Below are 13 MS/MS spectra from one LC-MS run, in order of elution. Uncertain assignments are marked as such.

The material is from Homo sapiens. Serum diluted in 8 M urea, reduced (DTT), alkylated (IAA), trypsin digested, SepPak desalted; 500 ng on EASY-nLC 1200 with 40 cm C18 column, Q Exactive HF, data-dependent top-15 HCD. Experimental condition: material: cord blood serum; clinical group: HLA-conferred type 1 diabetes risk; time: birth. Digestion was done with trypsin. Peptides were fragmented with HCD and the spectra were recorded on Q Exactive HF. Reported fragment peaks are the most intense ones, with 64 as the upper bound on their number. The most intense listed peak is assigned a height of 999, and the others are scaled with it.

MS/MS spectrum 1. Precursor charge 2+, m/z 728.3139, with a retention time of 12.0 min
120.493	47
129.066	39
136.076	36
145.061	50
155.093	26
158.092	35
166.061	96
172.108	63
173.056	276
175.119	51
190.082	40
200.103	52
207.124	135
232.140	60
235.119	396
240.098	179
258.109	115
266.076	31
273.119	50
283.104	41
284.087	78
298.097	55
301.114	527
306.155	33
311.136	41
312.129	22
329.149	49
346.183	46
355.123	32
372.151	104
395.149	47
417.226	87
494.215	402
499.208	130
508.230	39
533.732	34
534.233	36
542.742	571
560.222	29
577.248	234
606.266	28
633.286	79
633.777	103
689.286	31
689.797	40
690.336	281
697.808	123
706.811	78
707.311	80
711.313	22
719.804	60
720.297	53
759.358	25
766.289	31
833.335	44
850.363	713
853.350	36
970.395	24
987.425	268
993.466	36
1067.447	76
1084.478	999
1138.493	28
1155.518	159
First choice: (+43.01)-EQAPHC(+57.02)IC(+57.02)ANGR
Match probability: 90%
Chemical formula: C56H90N22O20S2
Protein: Alpha-2-macroglobulin (A2M, P01023)
Ions assigned:
m/z 175.119: y1
m/z 232.140: y2
m/z 346.183: y3
m/z 577.248: y5
m/z 690.336: y6
m/z 850.363: y7
m/z 987.425: y8
m/z 494.215: y8++
m/z 1084.478: y9
m/z 542.742: y9++
m/z 1155.518: y10
m/z 173.056: b1
m/z 301.114: b2
m/z 372.151: b3
m/z 606.266: b5
m/z 766.289: b6
m/z 158.092: y1-NH3
m/z 560.222: y5-NH3
m/z 833.335: y7-NH3
m/z 970.395: y8-NH3
m/z 1067.447: y9-NH3
m/z 534.233: y9-NH3++
m/z 1138.493: y10-NH3
m/z 633.777: y11-NH3++
m/z 283.104: b2-H2O
m/z 284.087: b2-NH3
m/z 355.123: b3-NH3
m/z 145.061: a1
m/z 273.119: a2
m/z 719.804: parent-NH3++
m/z 172.108: int. QA-CO
m/z 200.103: int. QA
m/z 207.124: int. PH-CO
m/z 235.119: int. PH
m/z 298.097: int. HC(+57.02)
m/z 306.155: int. APH
m/z 395.149: int. PHC(+57.02)
m/z 508.230: int. PHC(+57.02)I

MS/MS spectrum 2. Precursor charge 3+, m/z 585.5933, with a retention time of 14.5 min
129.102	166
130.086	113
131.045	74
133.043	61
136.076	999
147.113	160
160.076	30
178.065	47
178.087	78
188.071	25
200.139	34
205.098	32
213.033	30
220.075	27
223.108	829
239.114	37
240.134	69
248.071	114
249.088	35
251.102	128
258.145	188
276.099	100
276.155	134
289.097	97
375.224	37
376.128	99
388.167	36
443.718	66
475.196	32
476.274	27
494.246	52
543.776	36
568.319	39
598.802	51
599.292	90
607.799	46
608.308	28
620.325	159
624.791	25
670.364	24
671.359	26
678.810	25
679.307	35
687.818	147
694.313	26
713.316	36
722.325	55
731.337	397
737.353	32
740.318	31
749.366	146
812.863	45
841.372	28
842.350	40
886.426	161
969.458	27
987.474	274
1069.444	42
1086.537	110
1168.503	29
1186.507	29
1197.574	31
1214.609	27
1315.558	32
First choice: (+43.01)-SYSC(+57.02)QVTHEGSTVEK
Match probability: 90%
Chemical formula: C71H111N21O29S
Ions assigned:
m/z 147.113: y1
m/z 276.155: y2
m/z 375.224: y3
m/z 476.274: y4
m/z 620.325: y6
m/z 749.366: y7
m/z 886.426: y8
m/z 443.718: y8++
m/z 987.474: y9
m/z 494.246: y9++
m/z 1086.537: y10
m/z 543.776: y10++
m/z 1214.609: y11
m/z 607.799: y11++
m/z 687.818: y12++
m/z 731.337: y13++
m/z 812.863: y14++
m/z 131.045: b1
m/z 740.318: b13++
m/z 129.102: y1-H2O
m/z 130.086: y1-NH3
m/z 258.145: y2-H2O
m/z 969.458: y9-H2O
m/z 1197.574: y11-NH3
m/z 598.802: y11-H2O++
m/z 599.292: y11-NH3++
m/z 678.810: y12-H2O++
m/z 679.307: y12-NH3++
m/z 722.325: y13-H2O++
m/z 276.099: b2-H2O
m/z 220.075: int. SC(+57.02)-CO
m/z 223.108: int. YS-CO
m/z 239.114: int. TH
m/z 248.071: int. SC(+57.02)
m/z 251.102: int. YS
m/z 289.097: int. C(+57.02)Q
m/z 376.128: int. SC(+57.02)Q
m/z 388.167: int. C(+57.02)QV
m/z 475.196: int. SC(+57.02)QV
m/z 133.043: Imm-C(cam)
m/z 136.076: Imm-Y

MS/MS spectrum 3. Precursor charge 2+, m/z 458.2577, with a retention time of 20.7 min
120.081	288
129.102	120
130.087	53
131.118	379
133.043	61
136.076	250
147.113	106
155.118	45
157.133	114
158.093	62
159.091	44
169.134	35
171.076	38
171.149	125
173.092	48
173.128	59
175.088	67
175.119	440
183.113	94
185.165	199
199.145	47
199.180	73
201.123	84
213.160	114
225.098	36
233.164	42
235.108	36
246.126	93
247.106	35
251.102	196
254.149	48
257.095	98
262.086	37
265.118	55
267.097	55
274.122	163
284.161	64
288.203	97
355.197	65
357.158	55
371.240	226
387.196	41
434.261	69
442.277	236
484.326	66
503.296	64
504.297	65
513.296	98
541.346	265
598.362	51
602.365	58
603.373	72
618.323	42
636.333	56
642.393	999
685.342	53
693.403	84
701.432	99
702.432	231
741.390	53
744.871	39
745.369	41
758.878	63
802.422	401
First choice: LC(+57.02)TVAT(-18.01)LR
Match probability: 90%
Chemical formula: C39H70N12O11S
Protein: Albumin (ALB, P02768)
Ions assigned:
m/z 175.119: y1
m/z 288.203: y2
m/z 371.240: y3
m/z 442.277: y4
m/z 541.346: y5
m/z 642.393: y6
m/z 802.422: y7
m/z 274.122: b2
m/z 741.390: b7
m/z 158.093: y1-NH3
m/z 357.158: b3-H2O
m/z 246.126: a2
m/z 173.128: int. TV-CO
m/z 183.113: int. TV-H2O
m/z 201.123: int. TV
m/z 254.149: int. VAT(-18.01)
m/z 262.086: int. C(+57.02)T
m/z 355.197: int. TVAT(-18.01)
m/z 133.043: Imm-C(cam)

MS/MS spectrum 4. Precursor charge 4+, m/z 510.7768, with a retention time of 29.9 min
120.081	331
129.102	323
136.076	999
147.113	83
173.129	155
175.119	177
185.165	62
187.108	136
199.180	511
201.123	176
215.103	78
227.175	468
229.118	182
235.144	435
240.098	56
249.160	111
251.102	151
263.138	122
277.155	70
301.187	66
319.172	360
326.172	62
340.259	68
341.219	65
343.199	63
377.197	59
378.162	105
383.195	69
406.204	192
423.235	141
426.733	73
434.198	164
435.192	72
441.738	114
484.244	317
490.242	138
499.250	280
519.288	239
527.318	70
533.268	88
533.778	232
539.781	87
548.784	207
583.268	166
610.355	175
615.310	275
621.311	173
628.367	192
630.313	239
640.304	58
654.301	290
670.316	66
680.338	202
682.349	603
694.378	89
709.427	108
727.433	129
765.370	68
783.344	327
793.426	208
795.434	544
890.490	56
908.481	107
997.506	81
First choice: no confident match

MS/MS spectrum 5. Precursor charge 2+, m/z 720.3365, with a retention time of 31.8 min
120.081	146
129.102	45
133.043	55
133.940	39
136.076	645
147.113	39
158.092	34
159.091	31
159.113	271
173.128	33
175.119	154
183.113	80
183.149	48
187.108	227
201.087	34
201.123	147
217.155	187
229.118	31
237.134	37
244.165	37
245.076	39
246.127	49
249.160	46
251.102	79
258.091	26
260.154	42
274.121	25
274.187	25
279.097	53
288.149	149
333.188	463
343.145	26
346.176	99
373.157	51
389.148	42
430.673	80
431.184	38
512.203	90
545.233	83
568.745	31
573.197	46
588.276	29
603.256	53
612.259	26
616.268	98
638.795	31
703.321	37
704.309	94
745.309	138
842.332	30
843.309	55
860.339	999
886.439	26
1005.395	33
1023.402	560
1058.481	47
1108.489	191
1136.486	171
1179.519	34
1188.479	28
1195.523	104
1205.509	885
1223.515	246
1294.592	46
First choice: RMPC(+57.02)AEDYLSVV
Match probability: 99%
Chemical formula: C61H98N16O20S2
Protein: Albumin (ALB, P02768)
Ions assigned:
m/z 217.155: y2
m/z 288.149: b2
m/z 545.233: b4
m/z 616.268: b5
m/z 745.309: b6
m/z 373.157: b6++
m/z 860.339: b7
m/z 430.673: b7++
m/z 1023.402: b8
m/z 512.203: b8++
m/z 1136.486: b9
m/z 568.745: b9++
m/z 1223.515: b10
m/z 612.259: b10++
m/z 842.332: b7-H2O
m/z 843.309: b7-NH3
m/z 1005.395: b8-H2O
m/z 1205.509: b10-H2O
m/z 603.256: b10-H2O++
m/z 260.154: a2
m/z 588.276: a5
m/z 1108.489: a9
m/z 1195.523: a10
m/z 159.113: int. SV-CO
m/z 173.128: int. LS-CO
m/z 183.113: int. LS-H2O
m/z 187.108: int. SV
m/z 201.087: int. AE
m/z 201.123: int. LS
m/z 245.076: int. ED
m/z 251.102: int. DY-CO
m/z 258.091: int. PC(+57.02)
m/z 279.097: int. DY
m/z 573.197: int. PC(+57.02)AED
m/z 133.043: Imm-C(cam)
m/z 136.076: Imm-Y

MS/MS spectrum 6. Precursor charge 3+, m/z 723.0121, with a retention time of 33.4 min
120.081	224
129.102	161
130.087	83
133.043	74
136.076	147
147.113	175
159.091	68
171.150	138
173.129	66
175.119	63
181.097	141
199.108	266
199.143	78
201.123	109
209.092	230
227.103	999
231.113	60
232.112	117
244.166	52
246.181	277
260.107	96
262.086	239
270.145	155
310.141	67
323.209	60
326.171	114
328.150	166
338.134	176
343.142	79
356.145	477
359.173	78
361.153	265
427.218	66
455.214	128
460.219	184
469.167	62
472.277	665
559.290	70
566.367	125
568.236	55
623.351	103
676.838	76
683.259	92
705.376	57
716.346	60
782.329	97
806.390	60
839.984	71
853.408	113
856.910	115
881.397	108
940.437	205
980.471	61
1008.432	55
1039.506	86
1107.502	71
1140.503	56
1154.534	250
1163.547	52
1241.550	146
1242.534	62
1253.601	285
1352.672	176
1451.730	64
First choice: (+27.99)-TPEVTC(+57.02)VVVDVSHEDPEVK
Match probability: 75%
Lower-ranked matches: T(+27.99)PEVTC(+57.02)VVVDVSHEDPEVK (10%); something else (15%)
Ions assigned (first sequence):
m/z 147.113: y1
m/z 246.181: y2
m/z 472.277: y4
m/z 716.346: y6
m/z 853.408: y7
m/z 940.437: y8
m/z 1039.506: y9
m/z 1154.534: y10
m/z 1253.601: y11
m/z 1352.672: y12
m/z 676.838: y12++
m/z 1451.730: y13
m/z 806.390: y14++
m/z 856.910: y15++
m/z 227.103: b2
m/z 356.145: b3
m/z 455.214: b4
m/z 129.102: y1-H2O
m/z 130.087: y1-NH3
m/z 209.092: b2-H2O
m/z 338.134: b3-H2O
m/z 199.108: a2
m/z 328.150: a3
m/z 427.218: a4
m/z 171.150: int. VV-CO
m/z 173.129: int. VT-CO
m/z 199.143: int. VV
m/z 201.123: int. VT
m/z 232.112: int. C(+57.02)V-CO
m/z 260.107: int. C(+57.02)V
m/z 262.086: int. TC(+57.02)
m/z 326.171: int. PEV
m/z 343.142: int. VTC(+57.02)-H2O
m/z 359.173: int. C(+57.02)VV
m/z 361.153: int. VTC(+57.02)
m/z 460.219: int. VTC(+57.02)V
m/z 469.167: int. SHED
m/z 133.043: Imm-C(cam)

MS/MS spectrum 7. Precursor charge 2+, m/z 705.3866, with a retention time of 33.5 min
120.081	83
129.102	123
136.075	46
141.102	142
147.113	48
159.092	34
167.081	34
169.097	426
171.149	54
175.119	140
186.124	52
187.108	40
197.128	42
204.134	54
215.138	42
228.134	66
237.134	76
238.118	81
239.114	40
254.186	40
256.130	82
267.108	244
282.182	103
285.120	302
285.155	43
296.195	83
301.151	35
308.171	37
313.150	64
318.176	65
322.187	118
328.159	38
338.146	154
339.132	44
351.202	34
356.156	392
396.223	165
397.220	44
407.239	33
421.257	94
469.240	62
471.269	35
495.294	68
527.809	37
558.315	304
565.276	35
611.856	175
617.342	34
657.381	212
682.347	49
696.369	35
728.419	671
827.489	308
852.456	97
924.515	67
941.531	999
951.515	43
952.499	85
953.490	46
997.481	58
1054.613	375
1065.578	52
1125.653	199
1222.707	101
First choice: (+43.01)-GSPAINVAVHVFR
Match probability: 80%
Lower-ranked matches: something else (20%)
Ions assigned:
m/z 175.119: y1
m/z 322.187: y2
m/z 421.257: y3
m/z 558.315: y4
m/z 657.381: y5
m/z 728.419: y6
m/z 827.489: y7
m/z 941.531: y8
m/z 471.269: y8++
m/z 1054.613: y9
m/z 527.809: y9++
m/z 1125.653: y10
m/z 1222.707: y11
m/z 611.856: y11++
m/z 285.120: b3
m/z 356.156: b4
m/z 469.240: b5
m/z 682.347: b7
m/z 852.456: b9
m/z 267.108: b3-H2O
m/z 338.146: b4-H2O
m/z 565.276: b6-H2O
m/z 328.159: a4
m/z 141.102: int. PA-CO
m/z 169.097: int. PA
m/z 228.134: int. IN
m/z 237.134: int. VH
m/z 238.118: int. SPA-H2O
m/z 256.130: int. SPA
m/z 282.182: int. PAI
m/z 285.155: int. NVA
m/z 308.171: int. AVH
m/z 396.223: int. PAIN
m/z 407.239: int. VAVH
m/z 495.294: int. PAINV
m/z 120.081: Imm-F

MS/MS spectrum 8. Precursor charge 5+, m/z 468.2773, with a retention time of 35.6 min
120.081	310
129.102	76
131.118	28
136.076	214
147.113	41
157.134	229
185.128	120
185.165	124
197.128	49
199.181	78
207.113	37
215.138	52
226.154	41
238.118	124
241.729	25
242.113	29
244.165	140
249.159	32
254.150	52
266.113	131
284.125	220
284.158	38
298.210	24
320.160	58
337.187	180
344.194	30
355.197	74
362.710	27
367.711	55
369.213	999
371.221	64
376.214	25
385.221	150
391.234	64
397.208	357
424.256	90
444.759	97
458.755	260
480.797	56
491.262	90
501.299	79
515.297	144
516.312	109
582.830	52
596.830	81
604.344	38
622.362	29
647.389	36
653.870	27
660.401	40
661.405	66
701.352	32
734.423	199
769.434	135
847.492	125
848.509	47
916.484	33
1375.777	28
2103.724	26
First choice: FGTKVVHFIYIAILSQKFPK via the M+1 peak
Match probability: 99%
Chemical formula: C116H178N26O25
Protein: Afamin (AFM, P43652)
Ions assigned:
m/z 147.113: y1
m/z 244.165: y2
m/z 391.234: y3
m/z 647.389: y5
m/z 734.423: y6
m/z 367.711: y6++
m/z 424.256: y7++
m/z 480.797: y8++
m/z 516.312: y9++
m/z 769.434: b7
m/z 385.221: b7++
m/z 458.755: b8++
m/z 515.297: b9++
m/z 596.830: b10++
m/z 129.102: y1-H2O
m/z 226.154: y2-H2O
m/z 376.214: b7-H2O++
m/z 298.210: int. IAI
m/z 344.194: int. SQK
m/z 491.262: int. SQKF
m/z 120.081: Imm-F
m/z 136.076: Imm-Y

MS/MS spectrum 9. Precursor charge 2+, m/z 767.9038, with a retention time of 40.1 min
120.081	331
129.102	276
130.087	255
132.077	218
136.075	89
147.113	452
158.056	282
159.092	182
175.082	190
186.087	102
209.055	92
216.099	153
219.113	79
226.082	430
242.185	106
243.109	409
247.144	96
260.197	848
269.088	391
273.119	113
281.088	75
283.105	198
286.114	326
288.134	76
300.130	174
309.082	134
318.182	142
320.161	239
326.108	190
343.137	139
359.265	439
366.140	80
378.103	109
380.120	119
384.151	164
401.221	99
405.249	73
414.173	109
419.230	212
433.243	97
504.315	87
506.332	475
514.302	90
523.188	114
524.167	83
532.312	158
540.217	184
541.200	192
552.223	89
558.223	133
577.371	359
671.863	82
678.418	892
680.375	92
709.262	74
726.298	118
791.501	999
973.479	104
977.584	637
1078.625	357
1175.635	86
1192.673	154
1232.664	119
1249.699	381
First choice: (+43.01)-NQGNTWLTAFVLK
Match probability: 85%
Lower-ranked matches: something else (15%)
Chemical formula: C70H107N19O20
Ions assigned:
m/z 147.113: y1
m/z 260.197: y2
m/z 359.265: y3
m/z 506.332: y4
m/z 577.371: y5
m/z 678.418: y6
m/z 791.501: y7
m/z 977.584: y8
m/z 1078.625: y9
m/z 1192.673: y10
m/z 1249.699: y11
m/z 158.056: b1
m/z 286.114: b2
m/z 343.137: b3
m/z 558.223: b5
m/z 129.102: y1-H2O
m/z 130.087: y1-NH3
m/z 242.185: y2-H2O
m/z 1232.664: y11-NH3
m/z 680.375: y12-H2O++
m/z 269.088: b2-NH3
m/z 326.108: b3-NH3
m/z 540.217: b5-H2O
m/z 541.200: b5-NH3
m/z 726.298: b6-H2O
m/z 186.087: int. QG
m/z 216.099: int. NT
m/z 219.113: int. AF
m/z 247.144: int. FV
m/z 273.119: int. GNT
m/z 288.134: int. TW
m/z 300.130: int. QGN
m/z 318.182: int. AFV
m/z 320.161: int. TAF
m/z 401.221: int. TWL
m/z 419.230: int. TAFV
m/z 433.243: int. LTAF
m/z 120.081: Imm-F
m/z 159.092: Imm-W

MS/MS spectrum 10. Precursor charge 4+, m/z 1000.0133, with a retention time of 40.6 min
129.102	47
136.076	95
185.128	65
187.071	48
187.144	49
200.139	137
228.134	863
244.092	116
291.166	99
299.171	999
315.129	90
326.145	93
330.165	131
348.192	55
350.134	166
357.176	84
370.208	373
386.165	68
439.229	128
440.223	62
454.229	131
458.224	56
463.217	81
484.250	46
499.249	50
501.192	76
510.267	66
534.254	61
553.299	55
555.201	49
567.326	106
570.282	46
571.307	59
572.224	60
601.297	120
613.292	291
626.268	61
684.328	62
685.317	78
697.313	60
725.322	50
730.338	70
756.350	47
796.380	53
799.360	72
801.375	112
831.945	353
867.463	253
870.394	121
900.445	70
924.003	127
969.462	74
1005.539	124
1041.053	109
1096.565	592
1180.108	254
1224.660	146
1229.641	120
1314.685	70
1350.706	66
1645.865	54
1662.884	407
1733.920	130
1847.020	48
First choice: (+43.01)-AIAANEADAVTLDAGLVYDAYLAPNNLKPVVAEFYGSK
Match probability: 90%
Chemical formula: C181H278N44O58
Protein: Serotransferrin (TF, P02787)
Ions assigned:
m/z 291.166: y3
m/z 454.229: y4
m/z 601.297: y5
m/z 730.338: y6
m/z 801.375: y7
m/z 900.445: y8
m/z 1096.565: y10
m/z 1224.660: y11
m/z 1662.884: y15
m/z 831.945: y15++
m/z 1733.920: y16
m/z 867.463: y16++
m/z 924.003: y17++
m/z 1005.539: y18++
m/z 1041.053: y19++
m/z 1180.108: y21++
m/z 1229.641: y22++
m/z 1314.685: y24++
m/z 228.134: b2
m/z 299.171: b3
m/z 370.208: b4
m/z 484.250: b5
m/z 613.292: b6
m/z 684.328: b7
m/z 799.360: b8
m/z 870.394: b9
m/z 969.462: b10
m/z 129.102: y1-H2O
m/z 1645.865: y15-NH3
m/z 200.139: a2
m/z 185.128: int. IA
m/z 187.071: int. AD
m/z 244.092: int. NE
m/z 315.129: int. ANE
m/z 326.145: int. PNN
m/z 330.165: int. TLD
m/z 348.192: int. AYL
m/z 350.134: int. YDA
m/z 357.176: int. ADAV
m/z 386.165: int. AANE
m/z 439.229: int. PNNL
m/z 463.217: int. DAYL
m/z 567.326: int. PNNLK
m/z 136.076: Imm-Y

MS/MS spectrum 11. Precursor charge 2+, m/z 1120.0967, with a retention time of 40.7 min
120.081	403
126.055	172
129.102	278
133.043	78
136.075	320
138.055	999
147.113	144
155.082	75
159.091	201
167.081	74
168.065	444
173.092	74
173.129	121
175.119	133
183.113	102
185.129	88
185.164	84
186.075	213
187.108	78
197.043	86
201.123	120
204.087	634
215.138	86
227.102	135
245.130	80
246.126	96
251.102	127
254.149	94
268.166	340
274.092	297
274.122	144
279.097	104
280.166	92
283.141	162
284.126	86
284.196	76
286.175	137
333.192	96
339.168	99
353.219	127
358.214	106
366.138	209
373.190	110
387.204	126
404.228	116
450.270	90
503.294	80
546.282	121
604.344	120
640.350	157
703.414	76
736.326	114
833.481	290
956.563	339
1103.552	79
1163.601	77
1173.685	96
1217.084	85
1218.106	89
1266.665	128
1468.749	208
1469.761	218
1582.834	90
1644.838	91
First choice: ATLVC(+57.02)LISDFYPGAVKVAWK via the M+1 peak
Match probability: 75%
Lower-ranked matches: something else (25%)
Ions assigned:
m/z 147.113: y1
m/z 333.192: y2
m/z 404.228: y3
m/z 503.294: y4
m/z 173.092: b2
m/z 286.175: b3
m/z 129.102: y1-H2O
m/z 387.204: y3-NH3
m/z 155.082: b2-H2O
m/z 268.166: b3-H2O
m/z 640.350: b6-H2O
m/z 373.190: int. LVC(+57.02)
m/z 120.081: Imm-F
m/z 133.043: Imm-C(cam)
m/z 136.075: Imm-Y
m/z 159.091: Imm-W

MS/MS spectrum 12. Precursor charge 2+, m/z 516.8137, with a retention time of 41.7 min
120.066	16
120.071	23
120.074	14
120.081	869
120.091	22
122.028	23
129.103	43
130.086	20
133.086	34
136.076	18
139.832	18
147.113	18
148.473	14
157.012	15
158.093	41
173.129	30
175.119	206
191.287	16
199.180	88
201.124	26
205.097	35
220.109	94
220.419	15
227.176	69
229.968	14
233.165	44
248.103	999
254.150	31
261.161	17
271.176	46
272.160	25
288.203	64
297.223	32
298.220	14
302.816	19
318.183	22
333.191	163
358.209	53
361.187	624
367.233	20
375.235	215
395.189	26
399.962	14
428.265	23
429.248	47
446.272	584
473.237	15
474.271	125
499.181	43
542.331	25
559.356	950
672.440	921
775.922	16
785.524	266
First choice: (+43.01)-GFLLLASLR
Match probability: 90%
Chemical formula: C48H81N13O12
Protein: Thrombospondin-1 (THBS1, P07996)
Ions assigned:
m/z 175.119: y1
m/z 288.203: y2
m/z 375.235: y3
m/z 446.272: y4
m/z 559.356: y5
m/z 672.440: y6
m/z 785.524: y7
m/z 248.103: b2
m/z 361.187: b3
m/z 474.271: b4
m/z 158.093: y1-NH3
m/z 271.176: y2-NH3
m/z 358.209: y3-NH3
m/z 428.265: y4-H2O
m/z 429.248: y4-NH3
m/z 542.331: y5-NH3
m/z 220.109: a2
m/z 333.191: a3
m/z 173.129: int. SL-CO
m/z 199.180: int. LL-CO
m/z 201.124: int. SL
m/z 227.176: int. LL
m/z 233.165: int. FL-CO
m/z 254.150: int. LAS-H2O
m/z 261.161: int. FL
m/z 272.160: int. LAS
m/z 120.081: Imm-F

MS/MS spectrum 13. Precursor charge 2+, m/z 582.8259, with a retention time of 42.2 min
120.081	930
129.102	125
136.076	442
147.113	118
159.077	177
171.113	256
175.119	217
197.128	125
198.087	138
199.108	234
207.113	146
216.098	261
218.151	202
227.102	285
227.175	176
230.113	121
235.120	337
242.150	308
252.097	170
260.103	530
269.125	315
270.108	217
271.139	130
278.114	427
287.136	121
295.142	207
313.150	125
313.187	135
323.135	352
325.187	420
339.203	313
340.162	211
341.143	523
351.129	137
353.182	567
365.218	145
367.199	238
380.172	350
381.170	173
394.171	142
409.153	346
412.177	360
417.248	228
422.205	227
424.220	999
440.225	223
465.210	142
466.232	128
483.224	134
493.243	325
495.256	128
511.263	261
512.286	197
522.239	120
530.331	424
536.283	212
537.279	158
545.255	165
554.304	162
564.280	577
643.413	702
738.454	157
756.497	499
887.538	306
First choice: (+43.01)-SFMLLILER
Match probability: 85%
Lower-ranked matches: something else (15%)
Chemical formula: C53H89N13O14S
Protein: Thyroxine-binding globulin (SERPINA7, P05543)
Ions assigned:
m/z 175.119: y1
m/z 417.248: y3
m/z 530.331: y4
m/z 643.413: y5
m/z 756.497: y6
m/z 887.538: y7
m/z 278.114: b2
m/z 409.153: b3
m/z 522.239: b4
m/z 287.136: y2-NH3
m/z 260.103: b2-H2O
m/z 120.081: Imm-F